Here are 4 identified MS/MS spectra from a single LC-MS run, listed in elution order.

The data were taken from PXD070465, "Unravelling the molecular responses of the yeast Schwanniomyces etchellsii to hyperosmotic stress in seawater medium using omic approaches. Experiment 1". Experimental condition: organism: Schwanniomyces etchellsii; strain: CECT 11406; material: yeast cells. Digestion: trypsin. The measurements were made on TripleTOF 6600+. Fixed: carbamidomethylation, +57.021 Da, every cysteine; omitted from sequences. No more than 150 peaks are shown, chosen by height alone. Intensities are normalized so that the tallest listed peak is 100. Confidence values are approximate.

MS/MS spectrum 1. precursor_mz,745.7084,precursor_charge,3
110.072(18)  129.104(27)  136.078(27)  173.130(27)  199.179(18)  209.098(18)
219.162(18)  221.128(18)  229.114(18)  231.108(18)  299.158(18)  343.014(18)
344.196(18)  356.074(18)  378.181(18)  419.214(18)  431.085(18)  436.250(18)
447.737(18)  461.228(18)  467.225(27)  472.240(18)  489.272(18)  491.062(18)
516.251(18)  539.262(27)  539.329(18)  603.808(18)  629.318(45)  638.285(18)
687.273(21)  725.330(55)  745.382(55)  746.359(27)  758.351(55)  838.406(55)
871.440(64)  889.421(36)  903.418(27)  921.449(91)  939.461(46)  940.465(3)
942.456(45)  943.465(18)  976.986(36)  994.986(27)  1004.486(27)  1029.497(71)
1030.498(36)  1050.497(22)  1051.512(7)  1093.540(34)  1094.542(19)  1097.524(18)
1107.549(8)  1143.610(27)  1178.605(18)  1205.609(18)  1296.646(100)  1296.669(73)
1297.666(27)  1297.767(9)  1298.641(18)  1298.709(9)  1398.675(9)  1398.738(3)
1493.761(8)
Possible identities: {"SHSVGAGEITPGISALEYYQR": 0.90}
Calculated monoisotopic mass: 2234.0968 Da; Matched intensity: 46%; Backbone bonds with an ion: 10 of 20; Observed mass: 2234.103 Da; Order not shown by the fragments: S1-A6, G7-E8, P11-G12, Y18-R21
Matched peaks: immonium H 110.072, immonium Y 136.078, b10-H2O²⁺ 461.228, b6 539.262, b13²⁺ 603.808, y4 629.318, b8 725.330, y5 758.351, b9 838.406, y6 871.440, b10-H2O 921.449, b10 939.461, b10+i 940.465, y7 942.456, y7+i 943.465, y8 1029.497, y8+i 1030.498, b12 1093.540, b12+i 1094.542, y11 1296.669, y11+i 1297.666, y13-NH3 1493.761

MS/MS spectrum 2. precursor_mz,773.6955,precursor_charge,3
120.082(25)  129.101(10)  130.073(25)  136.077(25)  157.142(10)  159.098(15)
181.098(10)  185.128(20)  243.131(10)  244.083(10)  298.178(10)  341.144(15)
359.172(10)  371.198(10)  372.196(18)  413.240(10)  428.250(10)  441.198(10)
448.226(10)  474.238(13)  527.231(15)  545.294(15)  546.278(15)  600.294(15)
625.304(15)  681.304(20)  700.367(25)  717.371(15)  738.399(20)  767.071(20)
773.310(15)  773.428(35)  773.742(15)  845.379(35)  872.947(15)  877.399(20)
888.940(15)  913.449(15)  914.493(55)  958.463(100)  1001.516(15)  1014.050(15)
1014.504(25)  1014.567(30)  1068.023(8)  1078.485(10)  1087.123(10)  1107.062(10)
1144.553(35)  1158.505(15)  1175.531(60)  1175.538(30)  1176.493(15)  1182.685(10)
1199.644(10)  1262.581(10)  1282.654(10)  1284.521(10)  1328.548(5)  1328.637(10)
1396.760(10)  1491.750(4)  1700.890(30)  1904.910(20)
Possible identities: {"YSTGDHLAIWPSNCDENVLK": 0.90}
Calculated monoisotopic mass: 2318.0637 Da; Matched intensity: 28%; Backbone bonds with an ion: 7 of 19; Observed mass: 2318.065 Da; Order not shown by the fragments: Y1-A8, D15-K20
Matched peaks: y1-H2O 129.101, immonium Y 136.077, y11²⁺ 681.304, y6 717.371, b8 845.379, y7 877.399, b9 958.463, y9 1078.485, b10 1144.553, y10-NH3 1158.505, y10 1175.538, b12 1328.637

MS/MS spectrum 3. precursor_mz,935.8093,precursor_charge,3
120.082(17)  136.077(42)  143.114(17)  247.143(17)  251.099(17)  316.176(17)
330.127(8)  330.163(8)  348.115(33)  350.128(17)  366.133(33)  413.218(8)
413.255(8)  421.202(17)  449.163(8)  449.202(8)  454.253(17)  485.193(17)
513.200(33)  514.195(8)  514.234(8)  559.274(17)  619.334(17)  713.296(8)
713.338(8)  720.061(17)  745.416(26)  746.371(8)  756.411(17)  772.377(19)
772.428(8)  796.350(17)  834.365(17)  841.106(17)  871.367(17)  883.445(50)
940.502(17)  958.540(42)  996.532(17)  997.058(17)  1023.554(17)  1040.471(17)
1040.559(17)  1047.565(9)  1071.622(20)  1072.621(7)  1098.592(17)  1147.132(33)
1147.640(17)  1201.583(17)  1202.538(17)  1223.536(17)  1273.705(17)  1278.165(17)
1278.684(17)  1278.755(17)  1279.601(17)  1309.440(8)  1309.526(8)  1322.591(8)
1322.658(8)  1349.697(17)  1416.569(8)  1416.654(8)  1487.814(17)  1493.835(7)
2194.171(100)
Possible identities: {"YSDFVTTLIYDDVTTIGRPTSAEKL": 0.90}
Calculated monoisotopic mass: 2804.4120 Da; Matched intensity: 50%; Backbone bonds with an ion: 11 of 24; Observed mass: 2804.406 Da; Order not shown by the fragments: Y1-S2, Y10-D11, D12-V13, G17-R18, P19-L25
Matched peaks: immonium F 120.082, immonium Y 136.077, int FV 247.143, b2 251.099, y6-NH3²⁺ 316.176, b3-H2O 348.115, b3 366.133, int SDFV 449.202, b4 513.200, y7 745.416, b7-H2O 796.350, y16²⁺ 883.445, y9 958.540, y18²⁺ 996.532, y10 1071.622, y10+i 1072.621, y21²⁺ 1147.132, y21²⁺+i 1147.640, y12 1273.705, y23²⁺ 1278.165, y14 1487.814, y20 2194.171

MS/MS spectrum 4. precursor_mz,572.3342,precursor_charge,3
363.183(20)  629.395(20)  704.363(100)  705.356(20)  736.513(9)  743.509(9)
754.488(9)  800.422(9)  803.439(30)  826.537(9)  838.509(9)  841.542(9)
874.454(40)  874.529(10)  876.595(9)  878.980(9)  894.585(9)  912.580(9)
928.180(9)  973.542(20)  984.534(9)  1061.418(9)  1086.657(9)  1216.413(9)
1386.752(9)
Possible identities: {"ISTTLLLVAVNNIMGR": 0.90}
Calculated monoisotopic mass: 1713.9811 Da; Matched intensity: 63%; Backbone bonds with an ion: 6 of 15; Observed mass: 1713.981 Da; Order not shown by the fragments: I1-L6, N11-I13, M14-R16
Matched peaks: y3 363.183, b6 629.395, y6 704.363, y7 803.439, b8 841.542, y8 874.454, b9-H2O 894.585, b9 912.580, y9 973.542